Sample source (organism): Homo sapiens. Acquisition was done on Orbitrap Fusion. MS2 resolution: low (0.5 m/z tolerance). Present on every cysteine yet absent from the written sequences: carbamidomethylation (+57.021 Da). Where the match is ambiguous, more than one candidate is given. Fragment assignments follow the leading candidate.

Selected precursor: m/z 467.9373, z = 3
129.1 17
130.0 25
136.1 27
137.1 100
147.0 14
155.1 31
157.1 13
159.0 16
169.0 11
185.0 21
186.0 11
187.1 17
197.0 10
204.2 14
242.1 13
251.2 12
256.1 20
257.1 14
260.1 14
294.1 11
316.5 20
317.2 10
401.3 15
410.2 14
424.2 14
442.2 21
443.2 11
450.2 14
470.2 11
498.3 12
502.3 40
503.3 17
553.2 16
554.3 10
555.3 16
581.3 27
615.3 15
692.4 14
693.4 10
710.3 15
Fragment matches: y1+ +K(+8) (155.1) | y2+ +T (256.1) | y3+ +W (442.2) | y4+ +I (555.3) | y5+ +H (692.4) | b6+ (710.3) | y1-H2O+ (137.1) | b10-H2O++ (615.3) | b7++ or y3-H2O+ (424.2) | imm(W) (159.0)
Rank 1: K(+8)IQFNAHIWTK(+8)
Posterior probability: 99%
Mods: a heavy SILAC label on K1 and a heavy SILAC label on K11; Formula: C54[13C]12H100N14[15N]4O15; Calculated mass: 1400.7900 Da; Mass error: +0.1 ppm; Explained intensity: 36%; Bonds covered: 5 of 10; Protein match: Oxysterol-binding protein-related protein 9 (OSBPL9, Q96SU4); Protein positions: 516-526; Protein's organism: Homo sapiens; Neutral mass: 1400.790 Da; Order not shown by the fragments: K1-A6